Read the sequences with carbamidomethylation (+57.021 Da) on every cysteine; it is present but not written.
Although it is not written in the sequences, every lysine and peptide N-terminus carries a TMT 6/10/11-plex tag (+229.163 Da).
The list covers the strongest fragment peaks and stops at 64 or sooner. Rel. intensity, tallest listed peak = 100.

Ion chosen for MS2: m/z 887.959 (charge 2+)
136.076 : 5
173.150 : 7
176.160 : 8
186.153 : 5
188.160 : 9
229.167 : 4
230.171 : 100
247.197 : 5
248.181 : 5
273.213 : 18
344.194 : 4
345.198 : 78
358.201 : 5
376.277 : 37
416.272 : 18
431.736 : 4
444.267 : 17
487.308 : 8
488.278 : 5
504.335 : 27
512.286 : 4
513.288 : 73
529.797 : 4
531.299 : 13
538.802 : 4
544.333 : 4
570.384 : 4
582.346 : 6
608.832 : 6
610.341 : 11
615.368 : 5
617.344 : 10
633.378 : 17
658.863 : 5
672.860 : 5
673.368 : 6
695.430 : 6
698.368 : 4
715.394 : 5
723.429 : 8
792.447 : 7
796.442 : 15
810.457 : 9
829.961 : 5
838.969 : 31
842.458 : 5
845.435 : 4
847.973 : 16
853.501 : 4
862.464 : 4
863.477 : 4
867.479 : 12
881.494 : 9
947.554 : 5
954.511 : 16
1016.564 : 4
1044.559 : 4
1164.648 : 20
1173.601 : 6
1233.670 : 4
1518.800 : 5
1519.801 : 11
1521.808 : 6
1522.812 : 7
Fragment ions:
376.277 → y1 +K
504.335 → y2 +Q
633.378 → y3 +E
796.442 → y4 +Y
867.479 → y5 +A
954.511 → y6 +S
1164.648 → y8 +PL
345.198 → b1 +D
444.267 → b2 +V
487.308 → y2-NH3
615.368 → y3-H2O
1233.670 → y9-H3PO4
617.344 → y9-H3PO4^2
513.288 → b3-H3PO4
610.341 → b4-H3PO4
723.429 → b5-H3PO4
810.457 → b6-H3PO4
881.494 → b7-H3PO4
1044.559 → b8-H3PO4
1173.601 → b9-H3PO4
416.272 → a2
838.969 → p-H3PO4^2
136.076 → Imm-Y
230.171 → whole tag
Interpretation: DVS(+79.97)PLSAYEQK
Certainty: 99%
Modified residues: phosphorylation on S3; Formula: C70[13C]8H126N15[15N]2O27P; Backbone bonds with an ion: 9 of 10; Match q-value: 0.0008; Protein: EH domain-binding protein 1 (Ehbp1, Q69ZW3); Location: 717-727; Precursor neutral mass: 1773.903 Da

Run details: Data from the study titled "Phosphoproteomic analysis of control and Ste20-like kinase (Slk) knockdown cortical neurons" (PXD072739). The sample was sourced from Mus musculus. Experimental condition: material: cultured cortical neurons; time: 14-15 days in vitro; medium: Basal Medium Eagle with B-27, FBS, glucose, L-glutamine; extract: phosphopeptide enrichment; mixed conditions: control vector (channels 126-128C) and Slk knockdown shRNA (channels 129N-131). Digested with trypsin. Mass spectrometer Q Exactive, fragmentation HCD.